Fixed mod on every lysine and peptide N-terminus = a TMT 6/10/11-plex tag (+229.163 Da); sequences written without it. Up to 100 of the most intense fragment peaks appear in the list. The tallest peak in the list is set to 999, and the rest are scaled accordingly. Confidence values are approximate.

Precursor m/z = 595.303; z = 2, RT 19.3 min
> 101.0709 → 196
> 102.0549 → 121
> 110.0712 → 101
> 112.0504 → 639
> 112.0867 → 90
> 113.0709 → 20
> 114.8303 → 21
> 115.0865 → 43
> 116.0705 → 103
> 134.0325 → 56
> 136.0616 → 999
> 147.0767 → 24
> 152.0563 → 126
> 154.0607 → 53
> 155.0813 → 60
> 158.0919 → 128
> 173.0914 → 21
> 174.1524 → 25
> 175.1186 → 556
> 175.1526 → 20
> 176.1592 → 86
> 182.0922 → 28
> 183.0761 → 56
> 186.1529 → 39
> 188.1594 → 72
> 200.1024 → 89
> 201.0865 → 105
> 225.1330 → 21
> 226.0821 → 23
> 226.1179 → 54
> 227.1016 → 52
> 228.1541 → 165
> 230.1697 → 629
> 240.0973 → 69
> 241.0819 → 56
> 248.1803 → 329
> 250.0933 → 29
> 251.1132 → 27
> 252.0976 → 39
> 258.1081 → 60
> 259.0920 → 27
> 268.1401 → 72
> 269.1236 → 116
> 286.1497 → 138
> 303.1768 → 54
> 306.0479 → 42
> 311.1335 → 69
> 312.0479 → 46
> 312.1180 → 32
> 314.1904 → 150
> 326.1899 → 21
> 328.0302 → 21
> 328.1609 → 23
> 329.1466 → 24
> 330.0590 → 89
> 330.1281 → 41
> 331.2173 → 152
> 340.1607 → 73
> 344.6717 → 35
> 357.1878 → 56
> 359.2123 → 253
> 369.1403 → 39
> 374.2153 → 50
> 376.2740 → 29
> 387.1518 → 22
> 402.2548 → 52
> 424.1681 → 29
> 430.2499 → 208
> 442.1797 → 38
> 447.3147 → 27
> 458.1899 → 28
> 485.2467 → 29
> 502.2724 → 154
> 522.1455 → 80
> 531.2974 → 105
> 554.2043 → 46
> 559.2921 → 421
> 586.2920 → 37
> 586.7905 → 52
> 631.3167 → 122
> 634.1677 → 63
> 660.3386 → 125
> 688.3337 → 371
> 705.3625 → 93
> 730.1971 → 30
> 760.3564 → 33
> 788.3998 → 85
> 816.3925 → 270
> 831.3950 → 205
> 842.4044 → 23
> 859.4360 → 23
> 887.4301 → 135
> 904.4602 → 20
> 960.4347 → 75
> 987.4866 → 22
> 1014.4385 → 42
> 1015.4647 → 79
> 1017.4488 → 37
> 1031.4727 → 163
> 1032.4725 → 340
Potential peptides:
* EAEEQAQR 90%
Modifications: only the fixed ones
Elemental formula: C45[13C]4H81N14[15N]O19
Monoisotopic mass: 1188.5938 Da
Bond coverage: 7 of 7
Neutral mass: 1188.591 Da
Residues the ladder does not order: none
Peak identities:
immonium Q: 101.0709
immonium E: 102.0549
immonium R-17: 112.0867
y(1)-17: 158.0919
y(1): 175.1186
intact tag: 230.1697
y(2)-17: 286.1497
y(2): 303.1768
int(EQA-18): 311.1335
int(AEE-18): 312.1180
int(QAQ): 328.1609
int(EQA): 329.1466
int(AEE): 330.1281
a(1): 331.2173
y(3)-17: 357.1878
b(1): 359.2123
int(EEQ-18): 369.1403
y(3): 374.2153
int(EEQ): 387.1518
a(2): 402.2548
b(2): 430.2499
int(AEEQ): 458.1899
y(4)-17: 485.2467
y(4): 502.2724
a(3): 531.2974
b(3): 559.2921
precursor-18(2+): 586.2920
precursor-17(2+): 586.7905
y(5): 631.3167
a(4): 660.3386
b(4): 688.3337
y(6): 760.3564
a(5): 788.3998
b(5): 816.3925
y(7): 831.3950
a(6): 859.4360
b(6): 887.4301

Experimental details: The protease here was trypsin. Precursors were fragmented using HCD.